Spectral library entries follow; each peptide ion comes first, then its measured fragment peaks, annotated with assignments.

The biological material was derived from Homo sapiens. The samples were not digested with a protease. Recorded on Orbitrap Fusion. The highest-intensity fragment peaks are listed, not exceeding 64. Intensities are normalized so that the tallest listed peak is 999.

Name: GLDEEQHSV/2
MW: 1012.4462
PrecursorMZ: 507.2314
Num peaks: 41
84.044 54 E-H2O immonium
84.080 51
86.096 185 L/I immonium
91.923 18
102.054 26 E immonium
107.281 22
108.091 18
110.071 80 H immonium
129.102 102
138.055 22
143.118 284 a2
162.013 20
163.338 21
171.113 94 b2
171.149 27
173.478 54
173.487 55
183.333 21
187.107 25 y2-H2O
219.079 40
225.328 23
274.973 24
324.167 24 y3-H2O
342.177 85 y3
411.288 31
420.992 103
422.175 32 y7^2
491.054 81
498.227 38 prec-H2O^2
498.776 43
500.041 32
504.985 42
560.938 31
599.280 66 y5
616.985 41
728.320 83 y6
829.490 59
843.346 314 y7
916.518 60
1013.455 999 prec
1013.577 686
Chance of being right: 98%

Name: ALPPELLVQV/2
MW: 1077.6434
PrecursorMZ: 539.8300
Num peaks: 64
84.045 167 E-H2O immonium
86.097 523 L/I immonium
101.071 155 Q immonium
118.087 287 y1
120.081 47
132.103 79
136.076 51
157.135 279 a2
173.130 48
173.481 95
183.114 111
184.075 86
185.130 197 b2
185.166 29
195.114 44 int PP
199.182 76 int LL-CO
201.125 76
211.145 29 int LP
227.104 95 int PE
227.177 61 int LL
228.136 385 y2-H2O
229.120 245 y2-NH3
243.136 30 int EL
246.147 258 y2
296.199 60
314.209 39
324.158 220 int PPE
325.202 58
340.189 124 int PEL
345.216 88 y3
409.247 123
409.283 88
415.258 39
417.264 96
425.280 36
427.294 63
437.243 429 int LPPE
439.296 144
453.273 76 int PELL
458.301 86 y4
474.195 29
474.697 48
512.383 41
522.332 200
522.369 60
550.328 751 int PPELL
593.368 39 a6
621.366 220 b6
640.370 48
649.398 744 int PPELLV
664.405 40
666.421 60
720.436 51
734.451 415 b7
777.456 838
797.481 59 y7
805.521 54 a8
833.519 573 b8
876.525 97 y8-H2O
877.509 37 y8-NH3
894.536 999 y8
961.578 388 b9
1078.505 238
1078.661 87 prec
Chance of being right: 99%

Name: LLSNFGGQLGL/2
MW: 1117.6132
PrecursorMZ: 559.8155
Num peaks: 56
84.044 82 Q-NH3 immonium
84.081 45
86.097 999 L/I immonium
87.044 135
94.077 39
101.071 100 Q immonium
102.286 36
118.087 98
120.081 207 F immonium
125.533 36
132.103 367 y1
135.179 45
136.076 116
143.119 142
155.218 37
171.114 56 y2-H2O
173.481 323
175.882 44
187.145 44
189.125 415 y2
199.182 157 a2
202.083 61 int SN
216.099 56
227.177 117 b2
234.504 45
243.110 58 int GGQ
283.491 47
302.210 108 y3
316.677 57
349.152 54 int SNF
356.197 57 int GGQL
389.458 53
410.244 45 b4-H2O
410.985 45
430.625 50
442.273 55
454.146 50
494.269 112
520.274 69
544.313 149 y6
551.309 40 prec-NH3^2
564.386 61
564.436 70
575.323 137 b5
706.392 115
739.641 70
799.415 64 b8-H2O
800.403 146 b8-NH3
817.425 210 b8
840.105 79
912.494 76 b9-H2O
913.481 87 b9-NH3
930.511 381 b9
987.529 138 b10
1100.607 145
1117.538 217
Chance of being right: 99%

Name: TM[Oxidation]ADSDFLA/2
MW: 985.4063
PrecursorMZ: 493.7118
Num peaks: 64
84.044 83
86.096 999 L/I immonium
88.047 84
90.055 67 y1
102.055 72
110.071 47
113.059 51
120.081 331 F immonium
129.102 57
131.070 45
132.102 164
154.049 60
155.081 48
157.133 113
173.079 348
173.483 110
177.111 100
185.128 73 y2-H2O
197.128 71
201.123 67
203.139 78 y2
214.053 60
235.075 102
243.134 180
249.091 44 b2
261.144 78
265.164 66
277.647 72
308.659 38
323.172 74
348.159 85
351.181 46
364.176 76
405.180 184
428.698 185
438.235 40
440.257 281
486.258 52
490.289 39
502.233 95
505.288 53
526.292 60
554.286 123
583.310 152
599.285 54
637.214 146 b6
640.332 90
690.342 101
727.344 289
766.271 164 b7-H2O
769.455 70
784.282 731 b7
803.427 200
811.403 56
856.388 229
897.365 170 b8
897.476 308
915.486 98
968.512 315
986.524 333
1122.659 64
1193.691 133
1291.666 283
1390.734 165
Chance of being right: 98%